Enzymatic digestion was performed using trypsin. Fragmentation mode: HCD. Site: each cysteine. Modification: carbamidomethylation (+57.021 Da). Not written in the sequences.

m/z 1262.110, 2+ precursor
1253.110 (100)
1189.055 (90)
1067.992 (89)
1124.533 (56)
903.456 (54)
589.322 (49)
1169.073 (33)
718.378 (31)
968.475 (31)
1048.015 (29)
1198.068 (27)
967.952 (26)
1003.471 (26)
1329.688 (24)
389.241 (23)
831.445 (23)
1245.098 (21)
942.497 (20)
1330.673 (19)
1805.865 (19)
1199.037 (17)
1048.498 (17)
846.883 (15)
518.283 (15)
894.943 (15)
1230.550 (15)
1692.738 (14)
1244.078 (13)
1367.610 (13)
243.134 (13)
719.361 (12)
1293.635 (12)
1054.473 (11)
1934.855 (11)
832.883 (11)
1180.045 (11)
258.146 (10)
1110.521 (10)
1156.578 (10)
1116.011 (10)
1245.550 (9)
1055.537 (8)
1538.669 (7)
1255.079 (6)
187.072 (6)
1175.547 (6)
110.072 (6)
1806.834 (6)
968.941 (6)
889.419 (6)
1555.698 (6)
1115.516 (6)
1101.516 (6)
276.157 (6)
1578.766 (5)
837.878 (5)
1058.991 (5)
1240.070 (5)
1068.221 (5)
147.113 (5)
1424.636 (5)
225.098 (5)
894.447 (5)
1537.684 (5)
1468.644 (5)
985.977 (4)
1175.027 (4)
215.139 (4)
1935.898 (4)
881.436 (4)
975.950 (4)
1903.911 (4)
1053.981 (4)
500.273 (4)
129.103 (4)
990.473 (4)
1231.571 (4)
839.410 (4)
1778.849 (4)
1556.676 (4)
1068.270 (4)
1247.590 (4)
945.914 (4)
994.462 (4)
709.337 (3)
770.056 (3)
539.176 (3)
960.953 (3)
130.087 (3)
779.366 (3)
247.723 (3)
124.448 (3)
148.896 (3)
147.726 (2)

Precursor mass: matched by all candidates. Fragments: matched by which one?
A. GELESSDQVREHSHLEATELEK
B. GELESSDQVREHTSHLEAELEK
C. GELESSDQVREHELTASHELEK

Choice B (GELESSDQVREHTSHLEAELEK). b and y ions with a match: 18 for A, 28 for B and 18 for C.

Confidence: 99%
Assignments: 110.072 [H immonium] | 129.103 [y1-18] | 130.087 [y1-17] | 147.113 [y1] | 187.072 [b2] | 215.139 [int(EL-28)] | 225.098 [int(SH)] | 243.134 [int(EL)] | 258.146 [y2-18] | 276.157 [y2] | 389.241 [y3] | 500.273 [y4-18] | 518.283 [y4] | 589.322 [y5] | 831.445 [y7] | 837.878 [b15-18(2+)] | 846.883 [b15(2+)] | 894.447 [y15-18(2+)] | 894.943 [y15-17(2+)] | 903.456 [y15(2+)] | 967.952 [b17(2+)] | 994.462 [b18-18(2+)] | 1003.471 [b18(2+)] | 1048.015 [y18(2+)] | 1055.537 [y9] | 1058.991 [b19-18(2+)] | 1067.992 [b19(2+)] | 1101.516 [b10] | 1115.516 [b20-18(2+)] | 1116.011 [b20-17(2+)] | 1124.533 [b20(2+)] | 1156.578 [y10] | 1169.073 [y20(2+)] | 1180.045 [b21-18(2+)] | 1189.055 [b21(2+)] | 1230.550 [b11] | 1253.110 [parent-18(2+)] | 1293.635 [y11] | 1367.610 [b12] | 1468.644 [b13] | 1537.684 [b14-18] | 1538.669 [b14-17] | 1555.698 [b14] | 1578.766 [y13] | 1692.738 [b15] | 1805.865 [b16] | 1903.911 [y16-17] | 1934.855 [b17]